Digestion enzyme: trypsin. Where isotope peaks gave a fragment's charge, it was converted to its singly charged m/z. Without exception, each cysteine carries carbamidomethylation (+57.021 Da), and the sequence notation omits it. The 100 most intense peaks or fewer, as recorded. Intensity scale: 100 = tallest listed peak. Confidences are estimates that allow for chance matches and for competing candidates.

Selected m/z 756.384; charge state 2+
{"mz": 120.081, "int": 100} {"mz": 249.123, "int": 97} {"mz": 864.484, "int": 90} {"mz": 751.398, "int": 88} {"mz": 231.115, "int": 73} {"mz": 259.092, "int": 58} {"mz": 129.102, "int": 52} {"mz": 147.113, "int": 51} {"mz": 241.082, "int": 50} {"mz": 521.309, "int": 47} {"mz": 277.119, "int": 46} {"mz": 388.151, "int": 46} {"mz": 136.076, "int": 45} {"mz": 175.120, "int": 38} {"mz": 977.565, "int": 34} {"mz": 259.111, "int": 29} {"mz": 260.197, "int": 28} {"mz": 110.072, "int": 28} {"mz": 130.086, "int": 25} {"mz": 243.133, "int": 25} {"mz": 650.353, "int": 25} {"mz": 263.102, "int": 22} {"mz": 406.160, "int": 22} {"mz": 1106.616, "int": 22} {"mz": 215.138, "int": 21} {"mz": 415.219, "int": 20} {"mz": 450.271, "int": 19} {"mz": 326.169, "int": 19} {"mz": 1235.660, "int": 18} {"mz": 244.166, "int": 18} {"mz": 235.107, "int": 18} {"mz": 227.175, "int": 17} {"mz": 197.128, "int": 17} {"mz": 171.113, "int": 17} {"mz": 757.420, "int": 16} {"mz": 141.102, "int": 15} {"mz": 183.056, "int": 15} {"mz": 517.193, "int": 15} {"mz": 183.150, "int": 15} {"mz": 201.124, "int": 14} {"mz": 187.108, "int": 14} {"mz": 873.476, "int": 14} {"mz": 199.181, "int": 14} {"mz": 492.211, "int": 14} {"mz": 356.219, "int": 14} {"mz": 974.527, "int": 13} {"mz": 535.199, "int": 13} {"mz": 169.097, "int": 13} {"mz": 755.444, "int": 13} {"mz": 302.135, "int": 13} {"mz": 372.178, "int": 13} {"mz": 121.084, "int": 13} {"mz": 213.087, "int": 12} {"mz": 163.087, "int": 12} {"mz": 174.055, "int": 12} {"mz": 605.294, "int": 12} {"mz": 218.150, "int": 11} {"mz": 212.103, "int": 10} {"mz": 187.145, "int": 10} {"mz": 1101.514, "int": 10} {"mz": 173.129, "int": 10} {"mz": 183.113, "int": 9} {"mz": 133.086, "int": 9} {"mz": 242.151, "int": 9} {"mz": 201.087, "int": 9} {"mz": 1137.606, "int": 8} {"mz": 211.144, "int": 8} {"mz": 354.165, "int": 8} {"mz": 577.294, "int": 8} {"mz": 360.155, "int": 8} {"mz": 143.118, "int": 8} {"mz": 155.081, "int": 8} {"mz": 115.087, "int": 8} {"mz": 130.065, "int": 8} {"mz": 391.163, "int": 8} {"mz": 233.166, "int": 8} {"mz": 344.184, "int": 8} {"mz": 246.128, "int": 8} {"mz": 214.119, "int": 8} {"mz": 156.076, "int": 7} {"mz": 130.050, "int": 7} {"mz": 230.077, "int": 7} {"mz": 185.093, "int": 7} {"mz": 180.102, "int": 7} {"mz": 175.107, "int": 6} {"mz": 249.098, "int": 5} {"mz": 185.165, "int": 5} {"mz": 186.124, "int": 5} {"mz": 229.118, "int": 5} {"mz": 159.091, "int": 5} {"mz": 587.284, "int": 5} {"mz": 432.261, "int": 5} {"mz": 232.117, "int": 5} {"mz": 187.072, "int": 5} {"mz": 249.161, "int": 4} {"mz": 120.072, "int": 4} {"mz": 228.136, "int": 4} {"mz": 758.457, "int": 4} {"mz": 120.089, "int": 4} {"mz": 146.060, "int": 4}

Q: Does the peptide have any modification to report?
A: Yes, report oxidation to kynurenine on W10.

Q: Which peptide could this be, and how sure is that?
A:
1) EFEEIITEAW(kyn)LK (highly likely)

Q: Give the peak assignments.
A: 120.081 Imm-F, 249.123 a2, 864.484 y7, 751.398 y6, 259.092 int EE, 129.102 y1-H2O, 147.113 y1, 241.082 int EE-H2O, 521.309 y4, 277.119 b2, 388.151 b3-H2O, 977.565 y8, 259.111 b2-H2O, 260.197 y2, 130.086 y1-NH3, 243.133 int EI, 650.353 y5, 406.160 b3, 1106.616 y9, 215.138 int IT, 415.219 int ITEA, 450.271 y3, 326.169 int ITE-H2O, 1235.660 y10, 227.175 int II, 197.128 int IT-H2O, 517.193 b4-H2O, 199.181 int II-CO, 492.211 int TEAW(kyn), 356.219 int EII, 535.199 b4, 302.135 int TEA, 372.178 int EEI, 121.084 Imm-F iso1, 187.145 int IT-CO, 201.087 int EA, 354.165 int EEI-H2O, 391.163 int EAW(kyn), 344.184 int ITE, 159.091 Imm-W, 432.261 y3-H2O

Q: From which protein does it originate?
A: SFRICE_014256 (SFRICE_014256, A0A2H1VYG6, Spodoptera frugiperda), residues 1210 to 1221; the same sequence is also encoded elsewhere (other genes: 1).

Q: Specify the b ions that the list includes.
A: b2, b3 and b4.

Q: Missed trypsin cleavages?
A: It has none.

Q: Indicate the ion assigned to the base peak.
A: m/z 120.081 is assigned as Imm-F, that is, the immonium ion of phenylalanine.